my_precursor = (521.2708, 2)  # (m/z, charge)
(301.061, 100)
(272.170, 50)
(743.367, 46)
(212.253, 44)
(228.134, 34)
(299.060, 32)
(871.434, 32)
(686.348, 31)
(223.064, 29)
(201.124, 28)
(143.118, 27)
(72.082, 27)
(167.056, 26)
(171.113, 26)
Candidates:
1) VAGAGPGLEDR: 90%
Elemental formula: C43H72N14O16
Precursor error: +1.9 ppm
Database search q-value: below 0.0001
Order taken from the database: V1-A2, P6-R11
Marked peaks: Imm-V (72.082); a2 (143.118); b2 (171.113); b3 (228.134); y6 (686.348); y7 (743.367); y9 (871.434)

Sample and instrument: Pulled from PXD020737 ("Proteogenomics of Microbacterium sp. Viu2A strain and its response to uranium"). Sample from Microbacterium sp. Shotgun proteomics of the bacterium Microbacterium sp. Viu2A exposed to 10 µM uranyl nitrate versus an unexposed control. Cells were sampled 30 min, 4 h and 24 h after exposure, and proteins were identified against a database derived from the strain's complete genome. Sample conditions: strain: Viu2A. The sample was digested using trypsin. Tandem mass spectra were obtained on Q Exactive HF.